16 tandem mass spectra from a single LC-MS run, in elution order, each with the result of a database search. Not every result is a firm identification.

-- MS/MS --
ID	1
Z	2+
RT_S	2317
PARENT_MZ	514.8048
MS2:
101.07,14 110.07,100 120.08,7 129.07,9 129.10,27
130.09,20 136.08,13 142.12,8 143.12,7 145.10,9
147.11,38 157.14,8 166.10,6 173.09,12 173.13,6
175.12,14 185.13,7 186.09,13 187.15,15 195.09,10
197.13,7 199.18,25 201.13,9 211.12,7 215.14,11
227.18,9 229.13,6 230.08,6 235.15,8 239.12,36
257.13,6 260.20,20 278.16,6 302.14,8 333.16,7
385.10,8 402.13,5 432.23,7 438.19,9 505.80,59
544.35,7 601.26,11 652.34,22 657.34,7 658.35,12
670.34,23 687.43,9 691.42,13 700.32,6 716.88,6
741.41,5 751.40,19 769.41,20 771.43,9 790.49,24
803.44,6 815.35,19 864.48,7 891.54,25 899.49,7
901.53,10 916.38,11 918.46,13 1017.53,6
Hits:
  HTVFGQVIK - 99%
Modifications: none; Intensity explained: 57%; Cleavages seen: 7 of 8; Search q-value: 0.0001; Measured neutral mass: 1027.595 Da; Residues whose order the peaks leave open: G5-Q6
What each peak is: 101.07 imm(Q); 110.07 imm(H); 120.08 imm(F); 129.10 y1-H2O; 130.09 y1-NH3; 147.11 y1; 173.13 int. TV-CO; 186.09 int. GQ; 201.13 int. TV; 211.12 a2; 239.12 b2; 260.20 y2; 333.16 int. FGQ; 432.23 int. VFGQ; 505.80 prec-H2O^2+; 544.35 y5; 670.34 b6; 691.42 y6; 741.41 a7; 751.40 b7-H2O; 769.41 b7; 790.49 y7; 864.48 b8-H2O; 891.54 y8

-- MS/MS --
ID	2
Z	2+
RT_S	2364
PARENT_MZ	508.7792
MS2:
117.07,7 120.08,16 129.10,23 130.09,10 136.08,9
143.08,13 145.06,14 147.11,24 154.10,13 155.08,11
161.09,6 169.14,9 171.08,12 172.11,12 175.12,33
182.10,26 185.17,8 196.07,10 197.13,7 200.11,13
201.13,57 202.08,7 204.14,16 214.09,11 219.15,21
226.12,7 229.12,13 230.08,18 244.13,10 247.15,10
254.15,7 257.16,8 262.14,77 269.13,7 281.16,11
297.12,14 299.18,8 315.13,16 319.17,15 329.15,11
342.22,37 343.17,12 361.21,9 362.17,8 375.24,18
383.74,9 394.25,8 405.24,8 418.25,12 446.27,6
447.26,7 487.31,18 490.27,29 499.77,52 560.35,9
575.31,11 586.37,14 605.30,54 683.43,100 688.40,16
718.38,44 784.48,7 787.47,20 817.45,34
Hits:
  QAVIDDLSR - 99%
Modifications: none; Intensity explained: 30%; Cleavages seen: 6 of 8; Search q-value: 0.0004; Measured neutral mass: 1015.544 Da; Residues whose order the peaks leave open: Q1-A2, L7-S8
What each peak is: 172.11 a2; 175.12 y1; 182.10 b2-H2O; 200.11 b2; 281.16 b3-H2O; 299.18 b3; 375.24 y3; 394.25 b4-H2O; 490.27 y4; 499.77 prec-H2O^2+; 605.30 y5; 718.38 y6; 817.45 y7

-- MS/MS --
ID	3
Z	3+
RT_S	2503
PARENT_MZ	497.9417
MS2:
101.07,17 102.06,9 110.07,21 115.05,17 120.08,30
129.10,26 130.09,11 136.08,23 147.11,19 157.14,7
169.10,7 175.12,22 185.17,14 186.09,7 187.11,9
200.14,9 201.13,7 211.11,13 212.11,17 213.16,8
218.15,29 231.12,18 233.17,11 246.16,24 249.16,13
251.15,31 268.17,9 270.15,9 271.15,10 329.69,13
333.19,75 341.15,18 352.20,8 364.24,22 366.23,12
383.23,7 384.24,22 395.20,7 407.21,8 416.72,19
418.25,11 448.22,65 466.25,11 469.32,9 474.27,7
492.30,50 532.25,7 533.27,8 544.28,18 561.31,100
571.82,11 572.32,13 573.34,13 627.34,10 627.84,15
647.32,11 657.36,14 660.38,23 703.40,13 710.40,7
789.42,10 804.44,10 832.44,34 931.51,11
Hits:
  LHLQPNEVIDGTR - 99%
Modifications: none; Intensity explained: 54%; Cleavages seen: 9 of 12; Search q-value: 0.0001; Measured neutral mass: 1490.803 Da; Residues whose order the peaks leave open: L1-H2, P5-N6, G11-T12
What each peak is: 101.07 imm(Q); 102.06 imm(E); 110.07 imm(H); 175.12 y1; 185.17 int. VI-CO; 212.11 int. PN; 213.16 int. VI; 251.15 b2; 333.19 y3; 341.15 int. PNE; 352.20 b6^2+; 364.24 b3; 416.72 b7^2+; 448.22 y4; 492.30 b4; 544.28 y5-NH3; 561.31 y5; 572.32 b5-NH3; 660.38 y6; 703.40 b6; 789.42 y7; 832.44 b7; 931.51 b8

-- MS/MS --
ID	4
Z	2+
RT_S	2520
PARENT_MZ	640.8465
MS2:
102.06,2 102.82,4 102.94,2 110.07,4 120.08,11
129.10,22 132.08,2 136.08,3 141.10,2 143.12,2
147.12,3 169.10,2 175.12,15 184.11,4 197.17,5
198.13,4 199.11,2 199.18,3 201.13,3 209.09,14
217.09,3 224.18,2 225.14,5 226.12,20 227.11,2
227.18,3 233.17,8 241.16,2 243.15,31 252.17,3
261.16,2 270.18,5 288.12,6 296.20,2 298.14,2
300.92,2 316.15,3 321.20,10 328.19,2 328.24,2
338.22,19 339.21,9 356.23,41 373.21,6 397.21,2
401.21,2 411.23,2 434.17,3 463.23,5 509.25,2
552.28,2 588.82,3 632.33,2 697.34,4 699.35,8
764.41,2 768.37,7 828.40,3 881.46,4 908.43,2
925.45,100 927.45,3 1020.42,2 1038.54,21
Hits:
  NKLPEFYVDR - 99%
Modifications: none; Intensity explained: 67%; Cleavages seen: 6 of 9; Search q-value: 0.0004; Measured neutral mass: 1279.678 Da; Residues whose order the peaks leave open: N1-K2, Y7-D9
What each peak is: 102.06 imm(E); 120.08 imm(F); 136.08 imm(Y); 175.12 y1; 199.11 int. PE-CO; 209.09 int. PE-H2O; 225.14 b2-H2O; 226.12 b2-NH3; 227.11 int. PE; 243.15 b2; 328.24 a3; 338.22 b3-H2O; 339.21 b3-NH3; 356.23 b3; 463.23 y7^2+; 552.28 y4; 632.33 prec-NH3^2+; 699.35 y5; 828.40 y6; 908.43 y7-NH3; 925.45 y7; 1038.54 y8
Likely also present: SEALLASTGYNR (2+), giving 217.09 b2; 288.12 b3; 401.21 b4; 697.34 y6; 768.37 y7; 881.46 y8

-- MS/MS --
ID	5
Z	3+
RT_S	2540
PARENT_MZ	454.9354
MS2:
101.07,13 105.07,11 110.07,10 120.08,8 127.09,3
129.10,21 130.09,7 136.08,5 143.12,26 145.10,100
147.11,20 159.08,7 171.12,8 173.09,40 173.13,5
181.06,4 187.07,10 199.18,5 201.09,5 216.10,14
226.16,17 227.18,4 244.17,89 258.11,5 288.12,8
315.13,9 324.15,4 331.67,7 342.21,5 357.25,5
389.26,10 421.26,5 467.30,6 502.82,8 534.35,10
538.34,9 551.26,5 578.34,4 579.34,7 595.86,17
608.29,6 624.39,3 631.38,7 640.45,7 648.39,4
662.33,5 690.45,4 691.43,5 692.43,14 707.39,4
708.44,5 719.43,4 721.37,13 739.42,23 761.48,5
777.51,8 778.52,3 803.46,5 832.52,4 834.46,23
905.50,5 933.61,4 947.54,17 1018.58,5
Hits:
  TADAAGVHGIIIPK - 99%
Modifications: none; Intensity explained: 64%; Cleavages seen: 10 of 13; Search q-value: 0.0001; Measured neutral mass: 1361.784 Da; Residues whose order the peaks leave open: G6-V7, G9-I11
What each peak is: 110.07 imm(H); 129.10 y1-H2O; 130.09 y1-NH3; 143.12 int. GI-CO; 145.10 a2; 147.11 y1; 159.08 int. AD-CO; 171.12 int. GI; 173.09 b2; 187.07 int. AD; 199.18 int. II-CO; 226.16 y2-H2O; 227.18 int. II; 244.17 y2; 258.11 int. ADA; 288.12 b3; 315.13 int. DAAG; 357.25 y3; 389.26 y7^2+; 421.26 int. HGII; 467.30 y9^2+; 502.82 y10^2+; 538.34 y11^2+; 595.86 y12^2+; 631.38 y13^2+; 640.45 y6; 777.51 y7; 933.61 y9

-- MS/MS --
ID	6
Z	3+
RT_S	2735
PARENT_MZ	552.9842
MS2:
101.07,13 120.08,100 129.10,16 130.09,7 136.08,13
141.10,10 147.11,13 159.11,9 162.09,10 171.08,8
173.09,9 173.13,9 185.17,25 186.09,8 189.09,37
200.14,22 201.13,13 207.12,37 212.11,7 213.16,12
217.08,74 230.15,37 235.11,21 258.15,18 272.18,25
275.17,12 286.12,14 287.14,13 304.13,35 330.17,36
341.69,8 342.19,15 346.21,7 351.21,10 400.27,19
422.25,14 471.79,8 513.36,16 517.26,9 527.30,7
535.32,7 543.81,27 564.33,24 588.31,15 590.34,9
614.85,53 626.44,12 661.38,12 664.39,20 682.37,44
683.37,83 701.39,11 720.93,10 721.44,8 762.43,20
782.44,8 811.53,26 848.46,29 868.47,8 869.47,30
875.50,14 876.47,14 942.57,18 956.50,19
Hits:
  SELVTGQMGQIIKPR - 99%
Modifications: none; Intensity explained: 33%; Cleavages seen: 10 of 14; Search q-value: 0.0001; Source protein: Restriction endonuclease (KII88_09175, A0AB35G210); Residues: 72-86; Measured neutral mass: 1655.931 Da; Residues whose order the peaks leave open: S1-E2, G6-Q7, G9-Q10, P14-R15
What each peak is: 101.07 imm(Q); 189.09 a2; 217.08 b2; 258.15 int. VTG; 272.18 y2; 287.14 int. TGQ; 330.17 b3; 400.27 y3; 471.79 y8^2+; 513.36 y4; 527.30 y9-NH3^2+; 564.33 y10^2+; 614.85 y11^2+; 626.44 y5; 664.39 y12^2+; 720.93 y13^2+; 811.53 y7; 942.57 y8
Likely also present: FSSVPYAGFK (2+), giving 147.11 y1; 235.11 b2; 351.21 y3; 422.25 y4; 682.37 y6; 868.47 y8

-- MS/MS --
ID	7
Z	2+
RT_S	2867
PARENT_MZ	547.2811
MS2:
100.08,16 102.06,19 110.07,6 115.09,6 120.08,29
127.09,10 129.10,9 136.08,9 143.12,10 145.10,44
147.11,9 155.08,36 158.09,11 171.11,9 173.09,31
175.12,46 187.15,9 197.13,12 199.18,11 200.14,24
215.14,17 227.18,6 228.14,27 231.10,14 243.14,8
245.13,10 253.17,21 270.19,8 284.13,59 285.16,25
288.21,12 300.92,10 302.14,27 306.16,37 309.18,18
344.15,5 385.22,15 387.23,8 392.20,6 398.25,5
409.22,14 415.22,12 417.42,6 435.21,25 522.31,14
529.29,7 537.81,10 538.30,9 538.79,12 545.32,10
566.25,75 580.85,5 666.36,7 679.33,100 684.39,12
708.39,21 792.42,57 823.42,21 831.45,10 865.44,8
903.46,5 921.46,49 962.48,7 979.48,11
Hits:
  ATEILMEMR - 99%
Modifications: none; Intensity explained: 58%; Cleavages seen: 7 of 8; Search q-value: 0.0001; Measured neutral mass: 1092.548 Da; Residues whose order the peaks leave open: A1-T2
What each peak is: 102.06 imm(E); 145.10 a2; 155.08 b2-H2O; 158.09 y1-NH3; 173.09 b2; 175.12 y1; 199.18 int. IL-CO; 215.14 int. EI-CO; 227.18 int. IL; 231.10 int. TE; 243.14 int. EI; 284.13 b3-H2O; 302.14 b3; 306.16 y2; 387.23 a4; 415.22 b4; 435.21 y3; 566.25 y4; 679.33 y5; 792.42 y6; 903.46 y7-H2O; 921.46 y7
Likely also present: LRDWIFSR (2+), giving 270.19 b2; 385.22 b3; 409.22 y3; 684.39 b5; 708.39 y5; 823.42 y6

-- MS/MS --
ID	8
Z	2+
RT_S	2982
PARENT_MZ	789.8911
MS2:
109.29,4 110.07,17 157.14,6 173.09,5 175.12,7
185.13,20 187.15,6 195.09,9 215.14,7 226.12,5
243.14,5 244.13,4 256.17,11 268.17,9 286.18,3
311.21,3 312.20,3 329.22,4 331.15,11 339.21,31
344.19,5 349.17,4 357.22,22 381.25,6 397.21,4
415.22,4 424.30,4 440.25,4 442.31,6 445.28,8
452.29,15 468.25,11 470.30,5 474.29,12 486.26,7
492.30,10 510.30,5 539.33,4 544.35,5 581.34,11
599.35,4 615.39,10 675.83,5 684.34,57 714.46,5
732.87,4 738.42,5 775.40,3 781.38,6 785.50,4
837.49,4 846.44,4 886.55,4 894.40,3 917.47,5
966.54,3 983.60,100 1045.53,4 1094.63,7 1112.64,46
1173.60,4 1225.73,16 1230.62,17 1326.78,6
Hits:
  NPHGQQAAWDWLR - 99%
Modifications: none; Intensity explained: 25%; Cleavages seen: 10 of 12; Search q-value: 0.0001; Measured neutral mass: 1577.768 Da; Residues whose order the peaks leave open: W9-D10, W11-L12
What each peak is: 110.07 imm(H); 175.12 y1; 331.15 b3-H2O; 349.17 b3; 474.29 y3; 675.83 y11-NH3^2+; 684.34 y11^2+; 732.87 y12^2+; 775.40 y5; 781.38 prec-NH3^2+; 846.44 y6; 917.47 y7; 1045.53 y8; 1173.60 y9; 1230.62 y10

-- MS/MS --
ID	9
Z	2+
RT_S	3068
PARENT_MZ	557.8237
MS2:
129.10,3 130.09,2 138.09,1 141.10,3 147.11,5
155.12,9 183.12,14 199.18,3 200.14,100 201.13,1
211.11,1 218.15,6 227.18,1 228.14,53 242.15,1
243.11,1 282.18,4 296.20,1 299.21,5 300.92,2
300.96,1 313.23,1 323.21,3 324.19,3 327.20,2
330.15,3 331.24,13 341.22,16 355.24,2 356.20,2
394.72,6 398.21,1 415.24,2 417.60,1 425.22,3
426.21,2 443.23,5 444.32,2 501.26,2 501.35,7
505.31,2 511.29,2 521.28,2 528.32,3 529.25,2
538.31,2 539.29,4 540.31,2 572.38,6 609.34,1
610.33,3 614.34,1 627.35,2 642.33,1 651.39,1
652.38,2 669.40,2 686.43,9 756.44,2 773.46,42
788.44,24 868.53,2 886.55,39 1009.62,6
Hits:
  GGLVPSTGWIK - 90%
Modifications: none; Intensity explained: 45%; Cleavages seen: 4 of 10; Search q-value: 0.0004; Measured neutral mass: 1113.633 Da; Residues whose order the peaks leave open: G1-L3, P5-S6, T7-I10
What each peak is: 129.10 y1-H2O; 130.09 y1-NH3; 147.11 y1; 200.14 a3; 228.14 b3; 299.21 a4; 327.20 b4; 394.72 y7^2+; 511.29 b6; 529.25 int. PSTGW; 642.33 int. PSTGWI; 788.44 y7
Likely also present: NLLSNAGILAK (2+), giving 218.15 y2; 331.24 y3; 341.22 b3; 444.32 y4; 501.35 y5; 572.38 y6; 686.43 y7; 773.46 y8; 886.55 y9

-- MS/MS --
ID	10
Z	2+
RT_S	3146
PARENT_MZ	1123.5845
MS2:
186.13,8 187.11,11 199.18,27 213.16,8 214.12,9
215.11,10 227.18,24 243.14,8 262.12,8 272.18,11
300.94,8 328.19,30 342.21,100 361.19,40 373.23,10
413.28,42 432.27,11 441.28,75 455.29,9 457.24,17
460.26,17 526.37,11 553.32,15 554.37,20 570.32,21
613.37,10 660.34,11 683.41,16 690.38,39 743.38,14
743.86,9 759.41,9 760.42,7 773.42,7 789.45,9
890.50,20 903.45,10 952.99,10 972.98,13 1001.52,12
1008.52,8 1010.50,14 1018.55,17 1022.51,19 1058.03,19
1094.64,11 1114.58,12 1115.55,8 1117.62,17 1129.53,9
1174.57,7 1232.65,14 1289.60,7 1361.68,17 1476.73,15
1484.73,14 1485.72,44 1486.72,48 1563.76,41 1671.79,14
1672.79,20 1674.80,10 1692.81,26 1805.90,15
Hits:
  LIDVLESDEDVQTVHHNVAL - 99%
Modifications: none; Intensity explained: 67%; Cleavages seen: 17 of 19; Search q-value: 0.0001; Measured neutral mass: 2245.154 Da; Residues whose order the peaks leave open: H16-N17
What each peak is: 186.13 int. NV-CO; 187.11 int. DV-CO; 199.18 a2; 213.16 int. VL; 214.12 int. NV; 215.11 int. DV; 227.18 b2; 243.14 int. LE; 328.19 int. IDV; 342.21 b3; 413.28 a4; 441.28 b4; 457.24 int. DVLE; 526.37 a5; 553.32 y5; 554.37 b5; 683.41 b6; 690.38 y6; 789.45 y7; 890.50 y8; 903.45 y16^2+; 952.99 y17^2+; 972.98 b17^2+; 1001.52 y9-NH3; 1010.50 y18^2+; 1018.55 y9; 1022.51 b18^2+; 1058.03 b19^2+; 1114.58 prec-H2O^2+; 1117.62 y10; 1129.53 b10; 1232.65 y11; 1361.68 y12; 1476.73 y13; 1563.76 y14; 1674.80 y15-H2O; 1692.81 y15; 1805.90 y16
Likely also present: VFNVLGEPVDNNGDISAETPR (2+), giving 272.18 y2; 361.19 b3; 373.23 y3; 460.26 b4; 660.34 y6; 773.42 y7; 1484.73 y14

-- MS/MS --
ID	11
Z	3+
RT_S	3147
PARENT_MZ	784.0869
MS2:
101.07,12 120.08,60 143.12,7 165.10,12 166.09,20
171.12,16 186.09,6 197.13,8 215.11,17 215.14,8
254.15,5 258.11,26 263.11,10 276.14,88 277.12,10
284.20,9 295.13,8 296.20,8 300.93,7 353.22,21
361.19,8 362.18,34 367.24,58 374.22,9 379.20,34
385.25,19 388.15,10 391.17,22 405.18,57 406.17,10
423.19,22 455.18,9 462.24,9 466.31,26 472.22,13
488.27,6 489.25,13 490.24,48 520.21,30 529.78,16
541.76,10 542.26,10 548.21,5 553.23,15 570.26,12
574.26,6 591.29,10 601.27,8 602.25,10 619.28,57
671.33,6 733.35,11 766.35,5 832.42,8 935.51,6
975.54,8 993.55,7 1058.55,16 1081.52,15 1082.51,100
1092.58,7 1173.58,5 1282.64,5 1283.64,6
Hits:
  LLNHTLAETLADPDSGEIIAEK - 60%
Measured neutral mass: 2349.239 Da
What each peak is: 488.27 b9-H2O^2+; 529.78 y10^2+; 975.54 b9-H2O; 993.55 b9; 1058.55 y10; 1173.58 y11

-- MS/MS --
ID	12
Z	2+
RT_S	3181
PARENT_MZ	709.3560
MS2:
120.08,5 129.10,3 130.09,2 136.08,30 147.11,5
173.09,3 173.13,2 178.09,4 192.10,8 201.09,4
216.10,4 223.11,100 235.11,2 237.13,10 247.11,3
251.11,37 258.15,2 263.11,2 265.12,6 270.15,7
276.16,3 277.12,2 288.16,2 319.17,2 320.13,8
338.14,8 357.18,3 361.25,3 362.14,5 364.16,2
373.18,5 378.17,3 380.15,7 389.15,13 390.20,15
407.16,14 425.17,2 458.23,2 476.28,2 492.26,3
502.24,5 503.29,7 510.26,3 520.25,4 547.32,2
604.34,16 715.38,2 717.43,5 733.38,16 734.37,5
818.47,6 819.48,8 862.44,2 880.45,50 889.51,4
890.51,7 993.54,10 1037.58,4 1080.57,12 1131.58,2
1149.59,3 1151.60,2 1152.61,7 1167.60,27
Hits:
  SYSSIFETLNEK - 99%
Modifications: none; Intensity explained: 74%; Cleavages seen: 10 of 11; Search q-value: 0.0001; Measured neutral mass: 1416.697 Da; Residues whose order the peaks leave open: S1-Y2
What each peak is: 120.08 imm(F); 129.10 y1-H2O; 130.09 y1-NH3; 136.08 imm(Y); 147.11 y1; 223.11 a2; 251.11 b2; 258.15 y2-H2O; 270.15 int. SSI-H2O; 276.16 y2; 277.12 int. FE; 288.16 int. SSI; 320.13 b3-H2O; 338.14 b3; 357.18 int. LNE; 373.18 y3-NH3; 378.17 int. FET; 390.20 y3; 407.16 b4-H2O; 425.17 b4; 503.29 y4; 520.25 b5-H2O; 604.34 y5; 715.38 y6-H2O; 733.38 y6; 862.44 y7-H2O; 880.45 y7; 993.54 y8; 1080.57 y9; 1149.59 y10-H2O; 1167.60 y10

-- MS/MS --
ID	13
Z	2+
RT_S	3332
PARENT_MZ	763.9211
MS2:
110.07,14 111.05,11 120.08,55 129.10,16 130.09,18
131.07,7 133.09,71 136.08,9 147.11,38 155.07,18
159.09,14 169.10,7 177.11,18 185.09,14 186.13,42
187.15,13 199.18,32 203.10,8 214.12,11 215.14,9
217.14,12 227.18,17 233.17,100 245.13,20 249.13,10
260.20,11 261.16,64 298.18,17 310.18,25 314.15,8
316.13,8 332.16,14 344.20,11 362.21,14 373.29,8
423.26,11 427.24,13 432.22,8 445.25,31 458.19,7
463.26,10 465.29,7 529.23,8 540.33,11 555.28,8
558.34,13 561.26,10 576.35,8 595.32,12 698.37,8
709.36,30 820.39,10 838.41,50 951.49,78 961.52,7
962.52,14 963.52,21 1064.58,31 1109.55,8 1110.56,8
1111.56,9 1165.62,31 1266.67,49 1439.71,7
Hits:
  IFTTLLENGDIYK - 99%
Modifications: none; Intensity explained: 64%; Cleavages seen: 10 of 12; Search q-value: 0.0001; Measured neutral mass: 1525.828 Da; Residues whose order the peaks leave open: I1-F2, G9-D10
What each peak is: 120.08 imm(F); 129.10 y1-H2O; 130.09 y1-NH3; 136.08 imm(Y); 147.11 y1; 185.09 int. TT-H2O; 187.15 int. TL-CO; 199.18 int. LL-CO; 203.10 int. TT; 215.14 int. TL; 227.18 int. LL; 233.17 a2; 249.13 int. FT; 261.16 b2; 310.18 y2; 344.20 b3-H2O; 362.21 b3; 423.26 y3; 445.25 b4-H2O; 463.26 b4; 558.34 b5-H2O; 576.35 b5; 595.32 y5; 698.37 y12-H2O^2+; 709.36 y6; 820.39 y7-H2O; 838.41 y7; 951.49 y8; 1064.58 y9; 1165.62 y10; 1266.67 y11

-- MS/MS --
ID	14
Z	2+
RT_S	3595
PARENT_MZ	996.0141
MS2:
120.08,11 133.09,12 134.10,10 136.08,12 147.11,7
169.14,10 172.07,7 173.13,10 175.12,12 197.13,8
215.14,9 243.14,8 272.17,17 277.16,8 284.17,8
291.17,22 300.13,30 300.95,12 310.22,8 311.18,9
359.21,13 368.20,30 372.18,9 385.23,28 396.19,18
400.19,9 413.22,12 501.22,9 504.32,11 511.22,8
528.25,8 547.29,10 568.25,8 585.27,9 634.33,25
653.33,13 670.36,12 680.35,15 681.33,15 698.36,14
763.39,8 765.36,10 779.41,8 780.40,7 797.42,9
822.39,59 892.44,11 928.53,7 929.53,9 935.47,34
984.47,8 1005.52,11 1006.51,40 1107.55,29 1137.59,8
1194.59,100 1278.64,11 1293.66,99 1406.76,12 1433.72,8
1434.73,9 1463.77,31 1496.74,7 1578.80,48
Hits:
  GANGIDGIVSTALGMSSTSPR - 99%
Modifications: none; Intensity explained: 69%; Cleavages seen: 16 of 20; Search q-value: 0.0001; Source protein: 2-succinyl-5-enolpyruvyl-6-hydroxy-3-cyclohexene-1-carboxylate synthase (menD, A0A9Q3XTB0); Residues: 400-420; Measured neutral mass: 1990.014 Da; Residues whose order the peaks leave open: G1-G4, S17-T18
What each peak is: 172.07 int. NG; 175.12 y1; 272.17 y2; 300.13 b4; 359.21 y3; 385.23 a5; 396.19 b5-NH3; 400.19 int. NGID; 413.22 b5; 511.22 b6-NH3; 528.25 b6; 547.29 y5; 568.25 b7-NH3; 585.27 b7; 634.33 y6; 670.36 a8; 680.35 b8-H2O; 681.33 b8-NH3; 698.36 b8; 765.36 y7; 779.41 b9-H2O; 780.40 b9-NH3; 797.42 b9; 822.39 y8; 935.47 y9; 1006.51 y10; 1107.55 y11; 1194.59 y12; 1293.66 y13; 1406.76 y14; 1463.77 y15; 1578.80 y16

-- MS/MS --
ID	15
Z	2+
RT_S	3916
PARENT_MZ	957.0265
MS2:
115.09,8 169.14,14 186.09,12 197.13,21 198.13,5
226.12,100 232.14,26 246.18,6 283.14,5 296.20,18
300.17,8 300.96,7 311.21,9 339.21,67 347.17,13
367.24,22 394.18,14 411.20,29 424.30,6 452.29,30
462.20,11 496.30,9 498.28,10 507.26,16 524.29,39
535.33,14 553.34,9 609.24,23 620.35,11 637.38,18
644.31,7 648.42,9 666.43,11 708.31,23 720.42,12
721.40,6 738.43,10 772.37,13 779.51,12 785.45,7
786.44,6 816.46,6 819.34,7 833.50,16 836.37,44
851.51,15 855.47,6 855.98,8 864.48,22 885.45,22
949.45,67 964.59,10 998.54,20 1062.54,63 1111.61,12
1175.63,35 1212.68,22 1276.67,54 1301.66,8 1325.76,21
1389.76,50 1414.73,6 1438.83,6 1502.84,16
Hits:
  ANPQILTLLLQVM(ox)DDGR - 99%
Modifications: oxidation on M13; Intensity explained: 82%; Cleavages seen: 14 of 16; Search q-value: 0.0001; Measured neutral mass: 1912.038 Da; Residues whose order the peaks leave open: A1-N2, G16-R17
What each peak is: 186.09 b2; 198.13 int. PQ-CO; 226.12 int. PQ; 232.14 y2; 283.14 b3; 339.21 int. PQI; 347.17 y3; 394.18 b4-NH3; 411.20 b4; 452.29 int. PQIL; 462.20 y4; 496.30 a5; 507.26 b5-NH3; 524.29 b5; 553.34 int. PQILT; 609.24 y5; 620.35 b6-NH3; 637.38 b6; 644.31 y6-CH4SO; 666.43 int. PQILTL; 708.31 y6; 720.42 b7-H2O; 721.40 b7-NH3; 738.43 b7; 772.37 y7-CH4SO; 819.34 y7-NH3; 833.50 b8-H2O; 836.37 y7; 851.51 b8; 855.47 y15-H2O^2+; 855.98 y15-H2O^2+ isotope; 864.48 y15^2+; 885.45 y8-CH4SO; 949.45 y8; 964.59 b9; 998.54 y9-CH4SO; 1062.54 y9; 1175.63 y10; 1212.68 y11-CH4SO; 1276.67 y11; 1325.76 y12-CH4SO; 1389.76 y12; 1502.84 y13

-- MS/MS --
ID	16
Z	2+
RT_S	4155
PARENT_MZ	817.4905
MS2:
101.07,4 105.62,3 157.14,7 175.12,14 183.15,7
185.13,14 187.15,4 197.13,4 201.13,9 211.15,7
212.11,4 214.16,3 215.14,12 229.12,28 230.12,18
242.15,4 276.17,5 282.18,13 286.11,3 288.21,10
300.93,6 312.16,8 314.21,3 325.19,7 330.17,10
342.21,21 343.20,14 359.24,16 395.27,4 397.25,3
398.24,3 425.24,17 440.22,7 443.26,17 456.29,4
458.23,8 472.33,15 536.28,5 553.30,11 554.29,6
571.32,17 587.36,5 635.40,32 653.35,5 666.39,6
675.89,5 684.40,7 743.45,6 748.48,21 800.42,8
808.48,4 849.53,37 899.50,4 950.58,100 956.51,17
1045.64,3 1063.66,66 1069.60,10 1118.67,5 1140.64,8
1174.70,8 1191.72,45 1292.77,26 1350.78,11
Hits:
  LDLTQLTTLYLALR - 99%
Modifications: none; Intensity explained: 82%; Cleavages seen: 12 of 13; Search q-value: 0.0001; Source protein: Ribosomal RNA small subunit methyltransferase A (rsmA, A0ABP2B8C0); Residues: 276-289; Measured neutral mass: 1632.966 Da; Residues whose order the peaks leave open: L1-D2
What each peak is: 101.07 imm(Q); 157.14 int. LA-CO; 175.12 y1; 185.13 int. LA; 187.15 int. LT-CO; 197.13 int. LT-H2O; 201.13 a2; 212.11 int. TQ-H2O; 214.16 int. QL-CO; 215.14 int. LT; 229.12 b2; 230.12 int. TQ; 242.15 int. QL; 288.21 y2; 312.16 int. DLT-H2O; 314.21 a3; 325.19 int. LTQ-H2O; 330.17 int. DLT; 342.21 b3; 343.20 int. LTQ; 359.24 y3; 425.24 b4-H2O; 443.26 b4; 456.29 int. LTQL; 458.23 int. DLTQ; 472.33 y4; 553.30 b5-H2O; 554.29 b5-NH3; 571.32 b5; 587.36 y10-H2O^2+; 635.40 y5; 666.39 b6-H2O; 684.40 b6; 748.48 y6; 808.48 prec-H2O^2+; 849.53 y7; 950.58 y8; 1063.66 y9; 1174.70 y10-NH3; 1191.72 y10; 1292.77 y11

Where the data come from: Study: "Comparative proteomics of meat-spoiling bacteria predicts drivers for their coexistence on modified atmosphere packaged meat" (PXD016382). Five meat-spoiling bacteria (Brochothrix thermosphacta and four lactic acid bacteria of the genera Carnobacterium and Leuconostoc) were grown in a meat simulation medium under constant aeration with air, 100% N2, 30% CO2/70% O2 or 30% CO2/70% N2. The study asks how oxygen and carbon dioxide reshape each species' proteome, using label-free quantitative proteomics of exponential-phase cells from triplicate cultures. The sample: material: bacterial cells; medium: meat simulation medium; time: exponential growth phase. Digestion was done with trypsin. The instrument was Q Exactive HF-X, and the fragmentation method was HCD.